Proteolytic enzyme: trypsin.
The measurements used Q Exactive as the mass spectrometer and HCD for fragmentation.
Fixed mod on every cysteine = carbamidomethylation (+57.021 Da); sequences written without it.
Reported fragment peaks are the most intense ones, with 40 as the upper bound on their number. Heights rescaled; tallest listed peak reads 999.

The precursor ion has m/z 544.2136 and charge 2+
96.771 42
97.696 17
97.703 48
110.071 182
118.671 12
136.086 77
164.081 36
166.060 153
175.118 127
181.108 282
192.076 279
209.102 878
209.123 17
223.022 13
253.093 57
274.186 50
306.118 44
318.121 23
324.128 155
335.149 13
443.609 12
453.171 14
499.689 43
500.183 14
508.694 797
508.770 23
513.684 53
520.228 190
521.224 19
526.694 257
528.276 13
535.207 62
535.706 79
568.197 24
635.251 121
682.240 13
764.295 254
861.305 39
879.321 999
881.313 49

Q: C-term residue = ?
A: The residue is arginine (R).

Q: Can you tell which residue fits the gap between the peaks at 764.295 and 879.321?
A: Taking the difference yields 115.026, in agreement with aspartate (D), residue mass 115.027.

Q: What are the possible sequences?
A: AHDEDNACR (0.99)

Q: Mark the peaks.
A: 175.118 y(1)+ +R, 335.149 y(2)+ +C, 520.228 y(4)+ +NA, 635.251 y(5)+ +D, 764.295 y(6)+ +E, 879.321 y(7)+ +D, 508.694 y(8)++ +H, 209.102 b(2)+ +AH, 324.128 b(3)+ +D, 453.171 b(4)+ +E, 568.197 b(5)+ +D, 682.240 b(6)+ +N, 318.121 y(2)-NH3+, 861.305 y(7)-H2O+, 499.689 y(8)-H2O++, 500.183 y(8)-NH3++, 306.118 b(3)-H2O+, 181.108 a(2)+, 535.207 p-H2O++, 253.093 int. HD, 110.071 imm. H, 535.706 p-H2O++ 13C

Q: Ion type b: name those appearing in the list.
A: b2, b3, b4, b5 and b6.

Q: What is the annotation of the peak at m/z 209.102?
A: You are looking at b(2)+ at m/z 209.102, which corresponds to the first 2 residues (AH), charge 1+.

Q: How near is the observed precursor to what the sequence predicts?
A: The theoretical value, m/z 544.2147, yields a relative error of -2.0 ppm.

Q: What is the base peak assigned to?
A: m/z 879.321 is assigned as y(7)+, that is, the last 7 residues (DEDNACR), charge 1+.